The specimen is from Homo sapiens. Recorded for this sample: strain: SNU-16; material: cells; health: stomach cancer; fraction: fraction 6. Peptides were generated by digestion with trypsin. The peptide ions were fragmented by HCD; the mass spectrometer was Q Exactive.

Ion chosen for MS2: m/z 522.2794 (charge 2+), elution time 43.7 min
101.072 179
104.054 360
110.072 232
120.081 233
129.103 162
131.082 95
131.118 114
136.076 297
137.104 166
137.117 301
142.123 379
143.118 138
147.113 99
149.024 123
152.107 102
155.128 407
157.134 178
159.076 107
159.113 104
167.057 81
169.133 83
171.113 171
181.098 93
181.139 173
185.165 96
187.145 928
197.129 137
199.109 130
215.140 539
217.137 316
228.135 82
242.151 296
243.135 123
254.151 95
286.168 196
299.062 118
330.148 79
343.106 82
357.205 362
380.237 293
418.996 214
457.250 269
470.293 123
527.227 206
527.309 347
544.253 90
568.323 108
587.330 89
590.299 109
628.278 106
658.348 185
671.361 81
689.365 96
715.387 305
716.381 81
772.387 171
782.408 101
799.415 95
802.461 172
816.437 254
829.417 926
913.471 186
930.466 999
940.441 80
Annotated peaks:
m/z 104.054: immonium M
m/z 131.082: int TG-CO
m/z 137.117: y(1)-H2O
m/z 143.118: int GL-CO
m/z 155.128: y(1)
m/z 159.076: int TG
m/z 171.113: int GL
m/z 187.145: a(2)
m/z 197.129: b(2)-H2O
m/z 215.140: b(2)
m/z 242.151: int GLA
m/z 254.151: b(3)-H2O
m/z 286.168: y(2)
m/z 357.205: y(3)
m/z 470.293: y(4)
m/z 527.309: y(5)
m/z 658.348: y(6)
m/z 772.387: y(7)
m/z 829.417: y(8)
m/z 930.466: y(9)
Candidates:
1. ITGNMGLAMK(+8), probability 99%
Modifications: a heavy SILAC label on K10 | Formula: C37[13C]6H78N10[15N]2O13S2 | Explained intensity: 50% | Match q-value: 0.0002 | From protein: Sterol carrier protein 2 (SCP2, P22307) | Position in protein: 525-534 | Taxon: Homo sapiens | Precursor neutral mass: 1042.544 Da | Residues the ladder does not order: none